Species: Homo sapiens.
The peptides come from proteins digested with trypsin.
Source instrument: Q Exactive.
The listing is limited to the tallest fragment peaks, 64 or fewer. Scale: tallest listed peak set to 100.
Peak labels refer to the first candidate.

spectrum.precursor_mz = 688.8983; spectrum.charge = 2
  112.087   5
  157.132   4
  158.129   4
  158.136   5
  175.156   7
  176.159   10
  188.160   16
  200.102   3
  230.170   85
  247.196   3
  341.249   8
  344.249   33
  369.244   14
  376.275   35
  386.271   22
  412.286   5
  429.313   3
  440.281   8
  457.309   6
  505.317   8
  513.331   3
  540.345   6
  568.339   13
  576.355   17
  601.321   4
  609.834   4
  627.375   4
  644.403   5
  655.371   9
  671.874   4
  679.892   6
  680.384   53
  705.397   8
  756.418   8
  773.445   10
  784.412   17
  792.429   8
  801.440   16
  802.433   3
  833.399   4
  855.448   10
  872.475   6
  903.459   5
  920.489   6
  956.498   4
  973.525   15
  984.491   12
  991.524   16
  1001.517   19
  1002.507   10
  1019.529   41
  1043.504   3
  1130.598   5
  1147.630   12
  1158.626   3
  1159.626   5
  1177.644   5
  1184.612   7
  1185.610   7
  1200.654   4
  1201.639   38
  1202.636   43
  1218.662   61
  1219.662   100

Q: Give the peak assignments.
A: 376.275 -> y1, 505.317 -> y2, 576.355 -> y3, 705.397 -> y4, 792.429 -> y5, 920.489 -> y6, 991.524 -> y7, 386.271 -> b1, 457.309 -> b2, 801.440 -> b5, 872.475 -> b6, 1001.517 -> b7, 903.459 -> y6-17, 440.281 -> b2-17, 568.339 -> b3-17, 655.371 -> b4-17, 784.412 -> b5-17, 855.448 -> b6-17, 984.491 -> b7-17, 429.313 -> a2, 773.445 -> a5, 973.525 -> a7, 679.892 -> prec-18(2+), 680.384 -> prec-17(2+), 112.087 -> imm R-17, 230.170 -> cleaved tag

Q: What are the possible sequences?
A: [TMT6plex]-RAQSEAEK[TMT6plex]
Conf.: 99%